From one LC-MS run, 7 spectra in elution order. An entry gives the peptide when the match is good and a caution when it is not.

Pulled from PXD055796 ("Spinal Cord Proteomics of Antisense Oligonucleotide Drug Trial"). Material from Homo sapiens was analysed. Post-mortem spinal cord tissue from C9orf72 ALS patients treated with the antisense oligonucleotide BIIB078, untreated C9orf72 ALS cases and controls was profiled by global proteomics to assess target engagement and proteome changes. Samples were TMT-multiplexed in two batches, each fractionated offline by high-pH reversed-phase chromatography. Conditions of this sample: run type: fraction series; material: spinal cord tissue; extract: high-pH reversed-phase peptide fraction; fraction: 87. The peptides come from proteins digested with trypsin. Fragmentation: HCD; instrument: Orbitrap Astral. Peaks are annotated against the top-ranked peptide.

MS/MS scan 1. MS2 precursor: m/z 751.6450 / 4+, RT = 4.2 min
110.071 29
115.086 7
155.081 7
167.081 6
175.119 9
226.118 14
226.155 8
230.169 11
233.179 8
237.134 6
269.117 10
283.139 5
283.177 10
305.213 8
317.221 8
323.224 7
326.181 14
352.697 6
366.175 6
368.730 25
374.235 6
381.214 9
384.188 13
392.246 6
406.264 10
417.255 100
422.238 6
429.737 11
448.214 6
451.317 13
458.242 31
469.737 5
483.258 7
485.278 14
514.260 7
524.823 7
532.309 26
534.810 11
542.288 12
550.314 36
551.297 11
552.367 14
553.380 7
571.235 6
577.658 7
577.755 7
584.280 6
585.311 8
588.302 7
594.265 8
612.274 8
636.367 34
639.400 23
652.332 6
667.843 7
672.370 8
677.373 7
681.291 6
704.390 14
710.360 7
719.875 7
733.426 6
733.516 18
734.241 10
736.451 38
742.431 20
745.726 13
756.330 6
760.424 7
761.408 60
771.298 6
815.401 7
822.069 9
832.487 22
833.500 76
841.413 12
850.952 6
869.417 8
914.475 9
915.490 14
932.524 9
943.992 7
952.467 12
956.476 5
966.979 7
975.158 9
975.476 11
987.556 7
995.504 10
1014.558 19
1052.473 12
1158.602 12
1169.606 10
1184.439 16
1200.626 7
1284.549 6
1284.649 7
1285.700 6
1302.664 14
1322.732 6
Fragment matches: 451.317 y1 +K(tmtpro); 552.367 y2 +T; 639.400 y3 +S; 736.451 y4 +P; 368.730 y4++; 833.500 y5 +P; 417.255 y5++; 995.504 y21++; 406.264 b1 +(tmtpro)-T; 550.314 b3 +GS; 704.390 b5 +PG; 761.408 b6 +G; 915.490 b8 +PG; 1014.558 b9 +V; 1158.602 b11 +SG; 1302.664 b13 +GS; 914.475 y19-H2O++; 532.309 b3-H2O; 1284.649 b13-H2O; 155.081 internal PG; 226.118 internal PAG; 283.139 internal PAGG; 366.175 internal PGGPG; 305.213 whole tag
Interpretation: (tmtpro)-TGSPGGPGVSGGSPAGGAGGGSSGLPPSTK(tmtpro) (90%)
Elemental formula: C114[13C]14H209N33[15N]4O45; Explained intensity: 44%

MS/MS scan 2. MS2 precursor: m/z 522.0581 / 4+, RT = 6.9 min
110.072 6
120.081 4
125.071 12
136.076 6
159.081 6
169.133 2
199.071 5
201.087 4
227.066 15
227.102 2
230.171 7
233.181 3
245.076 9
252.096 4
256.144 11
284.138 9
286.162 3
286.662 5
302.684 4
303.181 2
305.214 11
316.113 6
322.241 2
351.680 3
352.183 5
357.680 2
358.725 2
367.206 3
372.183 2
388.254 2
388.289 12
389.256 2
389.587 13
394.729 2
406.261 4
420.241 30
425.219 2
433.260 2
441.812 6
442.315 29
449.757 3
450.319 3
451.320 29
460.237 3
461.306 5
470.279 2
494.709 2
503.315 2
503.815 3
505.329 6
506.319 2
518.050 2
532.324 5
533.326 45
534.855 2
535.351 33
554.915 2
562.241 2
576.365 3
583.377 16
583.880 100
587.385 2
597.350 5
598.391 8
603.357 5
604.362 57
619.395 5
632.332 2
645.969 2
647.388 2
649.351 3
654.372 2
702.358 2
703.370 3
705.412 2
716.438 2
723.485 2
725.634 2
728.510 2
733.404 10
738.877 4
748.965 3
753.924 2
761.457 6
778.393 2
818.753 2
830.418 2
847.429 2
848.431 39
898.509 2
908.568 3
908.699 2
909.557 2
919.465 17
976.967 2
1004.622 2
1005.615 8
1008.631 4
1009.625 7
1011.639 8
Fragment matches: 451.320 y1 +K(tmtpro); 442.315 y2++ +K(tmtpro); 535.351 y3++ +W; 583.880 y4++ +P; 389.587 y4+++; 619.395 y5++ +A; 420.241 b1 +(tmtpro)-D; 533.326 b2 +L; 604.362 b3 +A; 733.404 b4 +E; 848.431 b5 +D; 919.465 b6 +A; 830.418 b5-H2O; 505.329 a2; 576.365 a3; 705.412 a4; 201.087 internal AE; 227.066 internal ED-H2O; 245.076 internal ED; 256.144 internal PW-CO; 284.138 internal PW; 316.113 internal AED; 716.438 internal PWK(tmtpro); 305.214 whole tag
Interpretation: (tmtpro)-DLAEDAPWK(tmtpro)K(tmtpro) (99%)
Elemental formula: C77[13C]21H156N16[15N]6O26; Explained intensity: 63%

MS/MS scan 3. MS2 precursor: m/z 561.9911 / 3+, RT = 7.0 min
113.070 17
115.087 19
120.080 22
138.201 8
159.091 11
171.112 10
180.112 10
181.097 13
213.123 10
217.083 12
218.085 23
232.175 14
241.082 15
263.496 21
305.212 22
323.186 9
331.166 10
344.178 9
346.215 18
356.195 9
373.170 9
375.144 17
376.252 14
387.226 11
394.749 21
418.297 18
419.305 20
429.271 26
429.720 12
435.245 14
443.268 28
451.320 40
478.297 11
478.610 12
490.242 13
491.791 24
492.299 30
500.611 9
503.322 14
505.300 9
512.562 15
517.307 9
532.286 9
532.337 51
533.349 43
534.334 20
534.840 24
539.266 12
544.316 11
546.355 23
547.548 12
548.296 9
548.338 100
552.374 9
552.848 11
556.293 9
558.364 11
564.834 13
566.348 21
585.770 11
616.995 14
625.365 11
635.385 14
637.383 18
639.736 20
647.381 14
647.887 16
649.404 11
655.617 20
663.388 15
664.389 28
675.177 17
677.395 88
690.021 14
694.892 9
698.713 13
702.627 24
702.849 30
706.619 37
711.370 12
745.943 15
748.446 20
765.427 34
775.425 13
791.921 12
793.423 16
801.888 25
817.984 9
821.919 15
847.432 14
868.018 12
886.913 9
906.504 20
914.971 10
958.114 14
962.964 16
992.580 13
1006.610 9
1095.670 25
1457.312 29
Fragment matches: 451.320 y1 +K(tmtpro); 566.348 y2 +D; 637.383 y3 +A; 376.252 b1 +(tmtpro)-A; 546.355 b3 +GL; 677.395 b4 +M; 548.338 y2-H2O; 649.404 a4; 305.212 whole tag
Interpretation: (tmtpro)-AGLMLQEADK(tmtpro) (75%)

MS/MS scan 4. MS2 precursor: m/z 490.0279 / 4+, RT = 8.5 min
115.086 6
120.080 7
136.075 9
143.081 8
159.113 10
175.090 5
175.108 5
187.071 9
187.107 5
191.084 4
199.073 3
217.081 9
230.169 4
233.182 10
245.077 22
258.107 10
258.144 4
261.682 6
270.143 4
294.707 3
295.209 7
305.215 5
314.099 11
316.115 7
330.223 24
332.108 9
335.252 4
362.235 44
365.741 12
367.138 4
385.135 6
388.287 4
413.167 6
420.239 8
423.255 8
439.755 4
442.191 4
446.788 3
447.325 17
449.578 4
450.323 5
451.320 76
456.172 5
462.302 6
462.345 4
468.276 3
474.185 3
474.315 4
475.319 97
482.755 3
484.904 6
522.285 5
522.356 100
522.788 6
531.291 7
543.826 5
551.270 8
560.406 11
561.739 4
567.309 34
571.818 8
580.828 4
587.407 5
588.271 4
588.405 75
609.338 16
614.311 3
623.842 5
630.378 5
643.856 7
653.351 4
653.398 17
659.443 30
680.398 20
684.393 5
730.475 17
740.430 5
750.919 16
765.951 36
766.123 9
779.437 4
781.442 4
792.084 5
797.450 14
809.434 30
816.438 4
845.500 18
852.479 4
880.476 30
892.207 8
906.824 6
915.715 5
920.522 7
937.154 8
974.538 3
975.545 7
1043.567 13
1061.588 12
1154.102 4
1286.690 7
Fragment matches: 451.320 y1 +K(tmtpro); 522.356 y2 +A; 261.682 y2++; 653.398 y3 +M; 740.430 y4 +S; 797.450 y5 +G; 614.311 y9++; 362.235 b1 +(tmtpro)-G; 475.319 b2 +I; 588.405 b3 +L; 659.443 b4 +A; 730.475 b5 +A; 845.500 b6 +D; 974.538 b7 +E; 1061.588 b8 +S; 779.437 y5-H2O; 439.755 y6-H2O++; 1043.567 b8-H2O; 1286.690 b11-H2O; 447.325 a2; 560.406 a3; 115.086 internal AA-CO; 143.081 internal AA; 159.113 internal SV-CO; 187.071 internal AD; 187.107 internal SV; 199.073 internal ES-H2O; 217.081 internal ES; 245.077 internal DE; 258.107 internal AAD; 314.099 internal DES-H2O; 316.115 internal ADE; 332.108 internal DES; 305.215 whole tag
Interpretation: (tmtpro)-GILAADESVGSMAK(tmtpro) (99%)
Elemental formula: C72[13C]14H147N17[15N]4O27S; Explained intensity: 57%

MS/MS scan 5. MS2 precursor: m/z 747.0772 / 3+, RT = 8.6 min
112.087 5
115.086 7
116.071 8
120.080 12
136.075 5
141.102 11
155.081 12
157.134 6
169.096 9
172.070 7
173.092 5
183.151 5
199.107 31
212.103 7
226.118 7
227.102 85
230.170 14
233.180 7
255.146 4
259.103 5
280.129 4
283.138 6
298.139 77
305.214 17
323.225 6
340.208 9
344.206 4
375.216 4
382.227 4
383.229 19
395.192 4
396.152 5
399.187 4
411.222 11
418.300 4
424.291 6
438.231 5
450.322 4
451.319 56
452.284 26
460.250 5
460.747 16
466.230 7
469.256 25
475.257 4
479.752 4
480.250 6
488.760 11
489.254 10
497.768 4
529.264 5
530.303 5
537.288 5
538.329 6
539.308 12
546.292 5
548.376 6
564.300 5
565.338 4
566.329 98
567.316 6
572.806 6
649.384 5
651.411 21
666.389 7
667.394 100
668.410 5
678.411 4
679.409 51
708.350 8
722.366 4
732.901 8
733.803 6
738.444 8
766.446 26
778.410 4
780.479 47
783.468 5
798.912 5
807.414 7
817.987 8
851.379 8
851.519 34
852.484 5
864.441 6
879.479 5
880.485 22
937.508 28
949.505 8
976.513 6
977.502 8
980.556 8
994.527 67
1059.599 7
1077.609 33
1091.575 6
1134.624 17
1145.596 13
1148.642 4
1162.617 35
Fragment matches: 451.319 y1 +K(tmtpro); 667.394 y3 +TD; 780.479 y4 +I; 851.519 y5 +A; 980.556 y6 +E; 1077.609 y7 +P; 539.308 y7++; 1148.642 y8 +A; 452.284 b1 +(tmtpro)-F; 566.329 b2 +N; 679.409 b3 +I; 766.446 b4 +S; 880.485 b5 +N; 937.508 b6 +G; 994.527 b7 +G; 1091.575 b8 +P; 1162.617 b9 +A; 649.384 y3-H2O; 382.227 y4-NH3++; 1059.599 y7-H2O; 530.303 y7-H2O++; 976.513 b7-H2O; 977.502 b7-NH3; 1145.596 b9-NH3; 424.291 a1; 538.329 a2; 651.411 a3; 738.444 a4; 852.484 a5; 1134.624 a9; 141.102 internal PA-CO; 155.081 internal GP; 169.096 internal PA; 172.070 internal NG; 199.107 internal PE-CO; 212.103 internal GGP; 226.118 internal GPA; 227.102 internal PE; 259.103 internal SNG; 280.129 internal APE-H2O; 283.138 internal GGPA; 298.139 internal APE; 395.192 internal PAPE; 411.222 internal PEAI; 466.230 internal PAPEA; 120.080 F immonium; 305.214 whole tag
Interpretation: (tmtpro)-FNISNGGPAPEAITDK(tmtpro) (99%)
Elemental formula: C87[13C]14H161N21[15N]4O31; Explained intensity: 75%

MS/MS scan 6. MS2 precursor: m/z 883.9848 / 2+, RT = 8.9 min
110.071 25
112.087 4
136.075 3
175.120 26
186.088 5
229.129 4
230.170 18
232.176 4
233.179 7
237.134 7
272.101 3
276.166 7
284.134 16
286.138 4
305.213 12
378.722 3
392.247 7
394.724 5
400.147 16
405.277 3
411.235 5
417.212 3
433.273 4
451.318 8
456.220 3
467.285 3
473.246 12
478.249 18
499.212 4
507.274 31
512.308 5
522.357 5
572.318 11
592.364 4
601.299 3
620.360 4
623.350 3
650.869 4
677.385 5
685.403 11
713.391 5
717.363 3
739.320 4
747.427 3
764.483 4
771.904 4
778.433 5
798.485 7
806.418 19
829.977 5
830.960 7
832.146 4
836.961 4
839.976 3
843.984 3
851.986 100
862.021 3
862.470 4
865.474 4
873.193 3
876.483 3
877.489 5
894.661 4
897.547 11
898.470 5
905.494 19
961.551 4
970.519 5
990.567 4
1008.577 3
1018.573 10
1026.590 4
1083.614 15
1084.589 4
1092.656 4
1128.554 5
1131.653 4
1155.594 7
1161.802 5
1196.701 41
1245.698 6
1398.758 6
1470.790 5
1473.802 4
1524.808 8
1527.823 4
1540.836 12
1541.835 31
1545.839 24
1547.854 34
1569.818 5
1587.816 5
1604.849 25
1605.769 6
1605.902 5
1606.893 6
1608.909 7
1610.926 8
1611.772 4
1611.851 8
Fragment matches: 175.120 y1 +R; 276.166 y2 +T; 862.470 y8; 961.551 y9 +V; 392.247 b1 +(tmtpro)-S; 507.274 b2 +D; 620.360 b3 +I; 677.385 b4 +G; 806.418 b5 +E; 905.494 b6 +V; 1018.573 b7 +I; 1131.653 b8 +L; 473.246 y5-CH4SO; 572.318 y6-CH4SO; 685.403 y7-CH4SO; 798.485 y8-CH4SO; 897.547 y9-CH4SO; 1026.590 y10-CH4SO; 1083.614 y11-CH4SO; 1196.701 y12-CH4SO; 1473.802 b12-H2O; 592.364 a3; 778.433 a5; 851.986 prec-CH4SO++; 112.087 R-NH3 immonium; 305.213 whole tag
Interpretation: (tmtpro)-SDIGEVILVGGM(ox)TR (99%)
Elemental formula: C69[13C]7H132N18[15N]2O25S; Explained intensity: 43%

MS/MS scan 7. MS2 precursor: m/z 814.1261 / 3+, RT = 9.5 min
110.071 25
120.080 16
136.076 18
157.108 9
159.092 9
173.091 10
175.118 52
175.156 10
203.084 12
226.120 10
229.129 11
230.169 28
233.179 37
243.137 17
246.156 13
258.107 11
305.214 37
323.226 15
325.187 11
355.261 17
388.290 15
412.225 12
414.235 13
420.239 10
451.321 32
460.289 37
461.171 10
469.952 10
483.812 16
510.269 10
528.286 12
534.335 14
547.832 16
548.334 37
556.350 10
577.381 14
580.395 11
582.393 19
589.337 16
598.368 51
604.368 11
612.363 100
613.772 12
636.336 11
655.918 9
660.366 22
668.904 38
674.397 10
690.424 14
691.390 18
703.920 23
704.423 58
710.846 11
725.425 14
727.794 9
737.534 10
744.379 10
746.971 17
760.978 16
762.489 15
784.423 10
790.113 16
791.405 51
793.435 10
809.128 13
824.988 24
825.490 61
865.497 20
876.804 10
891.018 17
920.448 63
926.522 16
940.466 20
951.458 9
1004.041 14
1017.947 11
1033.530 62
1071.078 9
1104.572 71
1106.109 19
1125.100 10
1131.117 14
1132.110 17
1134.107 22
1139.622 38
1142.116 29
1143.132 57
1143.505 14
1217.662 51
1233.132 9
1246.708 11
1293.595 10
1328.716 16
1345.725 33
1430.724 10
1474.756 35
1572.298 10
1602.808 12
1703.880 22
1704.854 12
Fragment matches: 175.118 y1 +R; 246.156 y2 +A; 460.289 y4 +LT; 589.337 y5 +E; 660.366 y6 +A; 791.405 y7 +M; 920.448 y8 +E; 1033.530 y9 +L; 1104.572 y10 +A; 1217.662 y11 +L; 1345.725 y12 +Q; 1474.756 y13 +E; 1602.808 y14 +Q; 1703.880 y15 +T; 483.812 b3++ +(tmtpro)-K(tmtpro)TQ; 548.334 b4++ +E; 612.363 b5++ +Q; 668.904 b6++ +L; 704.423 b7++ +A; 760.978 b8++ +L; 825.490 b9++ +E; 891.018 b10++ +M; 926.522 b11++ +A; 157.108 y1-H2O; 229.129 y2-NH3; 1125.100 b15-NH3++; 173.091 internal TA; 203.084 internal MA; 258.107 internal QE; 461.171 internal EMAE; 305.214 whole tag
Interpretation: (tmtpro)-K(tmtpro)TQEQLALEMAELTAR (99%)
Elemental formula: C93[13C]14H184N24[15N]4O33S; Explained intensity: 48%